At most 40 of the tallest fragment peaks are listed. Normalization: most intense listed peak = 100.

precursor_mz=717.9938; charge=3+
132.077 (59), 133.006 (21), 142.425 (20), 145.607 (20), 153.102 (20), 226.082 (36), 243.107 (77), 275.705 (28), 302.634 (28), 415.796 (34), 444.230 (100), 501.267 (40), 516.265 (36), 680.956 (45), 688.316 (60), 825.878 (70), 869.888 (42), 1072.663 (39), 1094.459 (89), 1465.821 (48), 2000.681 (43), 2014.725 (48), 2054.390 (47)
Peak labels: 226.082 = b2-NH3+ | 243.107 = b2+ | 516.265 = y4+ | 688.316 = y6+ | 825.878 = y15++ | 1094.459 = y9+
Peptide matches:
- NQTASPSSATLDQYGDGHFR (confidence 90%)
Formula: C90H134N28O34 | Theoretical neutral mass: 2150.9617 Da | Mass error: -1.0 ppm | Bond coverage: 5 of 19 | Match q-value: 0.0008 | Order taken from the database: N1-Q2, T3-S5, P6-L11, D12-Y14, G15-D16, G17-R20

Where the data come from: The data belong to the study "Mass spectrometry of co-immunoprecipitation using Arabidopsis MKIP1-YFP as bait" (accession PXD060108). Source species: Arabidopsis thaliana. Conditions of this sample: strain: Col-0; extract: anti-YFP co-immunoprecipitate. The protease here was trypsin. The mass spectrometer was Q Exactive. The peak lists were processed by MaxQuant, which moves fragments of known charge to their 1+ m/z.